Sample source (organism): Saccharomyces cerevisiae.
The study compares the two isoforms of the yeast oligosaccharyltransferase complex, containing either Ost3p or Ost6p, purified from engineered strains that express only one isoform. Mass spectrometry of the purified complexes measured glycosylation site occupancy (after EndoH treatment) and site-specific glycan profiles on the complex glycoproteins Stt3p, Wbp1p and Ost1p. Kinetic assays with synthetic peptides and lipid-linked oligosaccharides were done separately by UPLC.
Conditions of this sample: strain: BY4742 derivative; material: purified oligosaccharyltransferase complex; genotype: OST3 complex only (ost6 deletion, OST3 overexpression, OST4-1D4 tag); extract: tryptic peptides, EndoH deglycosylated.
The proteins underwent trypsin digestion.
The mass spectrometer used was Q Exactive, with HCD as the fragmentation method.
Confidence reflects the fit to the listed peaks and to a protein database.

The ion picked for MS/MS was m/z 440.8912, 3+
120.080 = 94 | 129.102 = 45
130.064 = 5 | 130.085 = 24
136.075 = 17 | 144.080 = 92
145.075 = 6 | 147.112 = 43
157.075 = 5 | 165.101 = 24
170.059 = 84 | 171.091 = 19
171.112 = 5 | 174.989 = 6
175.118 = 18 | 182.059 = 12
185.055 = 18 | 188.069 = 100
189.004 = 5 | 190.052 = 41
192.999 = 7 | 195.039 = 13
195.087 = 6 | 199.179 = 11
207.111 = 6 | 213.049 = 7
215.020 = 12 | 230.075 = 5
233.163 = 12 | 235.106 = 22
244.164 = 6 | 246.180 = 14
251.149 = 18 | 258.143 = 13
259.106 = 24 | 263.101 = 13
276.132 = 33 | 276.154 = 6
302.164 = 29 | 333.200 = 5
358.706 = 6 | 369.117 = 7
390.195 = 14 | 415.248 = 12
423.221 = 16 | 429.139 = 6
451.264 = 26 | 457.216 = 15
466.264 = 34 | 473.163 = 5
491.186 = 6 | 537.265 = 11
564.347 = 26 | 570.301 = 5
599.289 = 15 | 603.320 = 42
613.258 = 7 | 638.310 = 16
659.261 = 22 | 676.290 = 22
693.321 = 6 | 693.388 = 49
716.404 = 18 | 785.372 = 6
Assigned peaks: {"y1": 147.112, "y2": 246.180, "y4": 466.264, "y5": 603.320, "y5(2+)": 302.164, "y6": 716.404, "y6(2+)": 358.706, "y7(2+)": 415.248, "b2": 230.075, "y1-H2O": 129.102, "y1-NH3": 130.085, "b2-NH3": 213.049, "int HGYV": 457.216, "Imm-F": 120.080, "Imm-Y": 136.075}
Likeliest peptide: DNDFILHGYVK
Probability correct: 99%
Formula: C61H89N15O18
Monoisotopic mass: 1319.6510 Da
Precursor error: +0.6 ppm
Matched intensity: 31%
Bonds covered: 7 of 10
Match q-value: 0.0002
Protein: ADIPOR-like receptor IZH2 (IZH2, Q12442)
Residues: 51-61
Residues whose order the peaks leave open: D1-N2, D3-F4, G8-Y9